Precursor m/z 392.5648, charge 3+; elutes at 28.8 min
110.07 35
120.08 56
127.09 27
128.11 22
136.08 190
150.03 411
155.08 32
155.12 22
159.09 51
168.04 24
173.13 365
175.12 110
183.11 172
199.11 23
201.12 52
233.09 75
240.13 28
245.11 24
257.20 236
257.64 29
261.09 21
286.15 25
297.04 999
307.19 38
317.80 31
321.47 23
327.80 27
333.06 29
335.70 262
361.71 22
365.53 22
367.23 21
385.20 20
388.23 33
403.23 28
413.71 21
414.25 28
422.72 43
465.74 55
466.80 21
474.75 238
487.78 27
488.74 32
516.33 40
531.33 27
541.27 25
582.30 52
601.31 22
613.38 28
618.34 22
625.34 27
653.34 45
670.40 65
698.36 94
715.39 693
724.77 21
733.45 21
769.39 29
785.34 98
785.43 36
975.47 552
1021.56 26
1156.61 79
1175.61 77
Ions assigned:
m/z 733.45: y6
m/z 367.23: y6²⁺
m/z 466.80: y8²⁺
m/z 531.33: y9²⁺
m/z 120.08: imm F
Best match: NEAKTPLKKF [tentative]
Neutral mass: 1174.673 Da
Probably mixed in: EVYDGPKNVR, 3+, precursor 392.87. Ions: y1 175.12, y3 388.23, y4 516.33, y5 613.38, y6 670.40, y7 785.43

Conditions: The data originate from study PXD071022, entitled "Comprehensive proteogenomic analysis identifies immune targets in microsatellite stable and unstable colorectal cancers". The sample originates from Homo sapiens. Sample conditions: material: primary tumor tissue (colon); clinical group: colorectal adenocarcinoma; extract: HLA class I peptides (W6/32 immunoprecipitation). Peptides analyzed as is, no protease digest. Instrument used: Orbitrap Ascend.